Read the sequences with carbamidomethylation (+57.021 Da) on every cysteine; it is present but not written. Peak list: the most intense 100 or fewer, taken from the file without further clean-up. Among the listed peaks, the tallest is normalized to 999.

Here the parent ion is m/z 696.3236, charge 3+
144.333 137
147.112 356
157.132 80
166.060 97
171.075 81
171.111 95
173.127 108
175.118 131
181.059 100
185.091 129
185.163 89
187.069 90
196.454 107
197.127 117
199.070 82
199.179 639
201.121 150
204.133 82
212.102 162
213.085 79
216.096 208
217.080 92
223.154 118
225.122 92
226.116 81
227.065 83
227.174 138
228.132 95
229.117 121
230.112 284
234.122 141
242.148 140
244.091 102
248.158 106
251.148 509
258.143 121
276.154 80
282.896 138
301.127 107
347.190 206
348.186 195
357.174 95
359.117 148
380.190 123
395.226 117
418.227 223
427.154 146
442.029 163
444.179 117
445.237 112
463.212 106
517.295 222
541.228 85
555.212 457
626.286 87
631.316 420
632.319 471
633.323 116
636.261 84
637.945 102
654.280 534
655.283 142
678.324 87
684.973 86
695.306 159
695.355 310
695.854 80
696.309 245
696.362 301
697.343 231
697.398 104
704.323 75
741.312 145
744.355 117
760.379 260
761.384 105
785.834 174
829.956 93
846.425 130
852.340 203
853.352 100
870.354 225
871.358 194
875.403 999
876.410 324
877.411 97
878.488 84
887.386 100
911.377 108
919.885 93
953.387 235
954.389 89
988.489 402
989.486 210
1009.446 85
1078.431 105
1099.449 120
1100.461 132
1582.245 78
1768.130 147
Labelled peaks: 147.112 (y(1)); 276.154 (y(2)); 347.190 (y(3)); 418.227 (y(4)); 517.295 (y(5)); 632.319 (y(6)); 760.379 (y(7)); 875.403 (y(8)); 988.489 (y(9)); 427.154 (b(4)); 555.212 (b(5)); 654.280 (b(6)); 741.312 (b(7)); 870.354 (b(8)); 1099.449 (b(10)); 785.834 (b(14) 2+); 258.143 (y(2)-H2O); 852.340 (b(8)-H2O); 953.387 (b(9)-H2O); 541.228 (b(10)-H2O 2+); 626.286 (a(6)); 242.148 (internal VAA); 357.174 (internal QID); 359.117 (internal DQD); 633.323 (y(6) isotope); 655.283 (b(6) isotope); 761.384 (y(7) isotope); 871.358 (b(8) isotope); 876.410 (y(8) isotope); 877.411 (y(8) 2nd isotope); 954.389 (b(9)-H2O isotope); 989.486 (y(9) isotope); 1100.461 (b(10) isotope)
Sequence: SDSHQVSETQIDQDVAAEK, high, 99%
Precursor mass error: +1.9 ppm
Explained intensity: 44%
From protein: peptidylprolyl isomerase (FKBP15, A0A671YV90)
Protein's organism: Sparus aurata
Measured neutral mass: 2085.949 Da
Probable second peptide in the scan: LHETAAM(ox)AAQHSM(ox)VDDGSGK (3+), giving 204.133 (y(2)); 251.148 (b(2)); 348.186 (y(4)); 380.190 (b(3)); 463.212 (y(5)); 911.377 (y(9))

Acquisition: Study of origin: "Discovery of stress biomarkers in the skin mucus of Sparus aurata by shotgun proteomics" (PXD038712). Sample organism: Sparus aurata. Digestion enzyme: trypsin. Note that the instrument was Q Exactive.